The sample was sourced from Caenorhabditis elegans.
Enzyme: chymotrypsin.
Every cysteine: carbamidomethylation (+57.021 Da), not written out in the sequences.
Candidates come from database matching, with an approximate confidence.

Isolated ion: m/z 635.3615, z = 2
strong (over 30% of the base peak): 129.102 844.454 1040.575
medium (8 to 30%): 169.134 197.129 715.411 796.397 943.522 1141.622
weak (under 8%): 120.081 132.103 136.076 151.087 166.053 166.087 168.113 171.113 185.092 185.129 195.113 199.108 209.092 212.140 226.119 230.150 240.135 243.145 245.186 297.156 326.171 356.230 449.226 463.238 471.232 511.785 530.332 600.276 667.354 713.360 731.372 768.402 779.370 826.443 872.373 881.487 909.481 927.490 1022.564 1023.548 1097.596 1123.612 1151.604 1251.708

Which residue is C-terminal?
Leucine or isoleucine (L/I).

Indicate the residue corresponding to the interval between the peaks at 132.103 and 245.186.
Delta = 113.083; match: leucine or isoleucine (L/I) (residue mass 113.084).

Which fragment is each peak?
132.10 (y1); 169.13 (internal PV-CO); 171.11 (internal TP-CO); 197.13 (internal PV); 199.11 (internal TP); 212.14 (b2-H2O); 230.15 (b2); 245.19 (y2); 326.17 (internal PVE); 471.23 (internal EGQR); 511.79 (y9-H2O++); 530.33 (y4); 667.35 (internal PVEGQR); 715.41 (y6); 826.44 (y7-H2O); 844.45 (y7); 943.52 (y8); 1022.56 (y9-H2O); 1023.55 (y9-NH3); 1040.58 (y9); 1123.61 (y10-H2O); 1141.62 (y10)

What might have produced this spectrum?
#1 KTPVEGQREIL: 0.99